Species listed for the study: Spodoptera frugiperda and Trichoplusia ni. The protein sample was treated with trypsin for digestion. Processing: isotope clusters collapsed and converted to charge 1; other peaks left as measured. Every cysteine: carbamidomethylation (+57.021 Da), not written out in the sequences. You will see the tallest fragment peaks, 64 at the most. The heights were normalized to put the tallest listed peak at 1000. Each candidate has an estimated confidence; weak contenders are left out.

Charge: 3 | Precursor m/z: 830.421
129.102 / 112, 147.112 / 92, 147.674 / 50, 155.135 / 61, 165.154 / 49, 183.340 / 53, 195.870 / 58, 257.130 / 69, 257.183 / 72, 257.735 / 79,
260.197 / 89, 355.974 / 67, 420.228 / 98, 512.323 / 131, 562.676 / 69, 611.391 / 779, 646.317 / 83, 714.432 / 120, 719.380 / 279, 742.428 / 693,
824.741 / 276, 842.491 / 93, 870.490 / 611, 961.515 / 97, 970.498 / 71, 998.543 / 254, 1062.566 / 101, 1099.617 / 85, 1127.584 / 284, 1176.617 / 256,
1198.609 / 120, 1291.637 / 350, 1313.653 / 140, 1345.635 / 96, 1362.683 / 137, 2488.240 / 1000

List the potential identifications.
RILEVMQQEAN(deam)NTNKGEICLK
Reliability: 0.98

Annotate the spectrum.
147.112 y1
260.197 y2
420.228 y3
719.380 y6
961.515 y8
1062.566 y9
1176.617 y10
1291.637 y11
646.317 y11^2
1362.683 y12
512.323 b4
611.391 b5
742.428 b6
870.490 b7
998.543 b8
1127.584 b9
1198.609 b10
1313.653 b11
129.102 y1-H2O
1345.635 y12-NH3
714.432 a6
842.491 a7
824.741 p-NH3^3

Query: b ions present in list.
b4, b5, b6, b7, b8, b9, b10 and b11.

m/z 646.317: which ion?
The peak at m/z 646.317 belongs to y11^2, i.e. the last 11 residues (NNTNKGEICLK), charge 2+.

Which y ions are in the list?
y1, y2, y3, y6, y8, y9, y10, y11 and y12.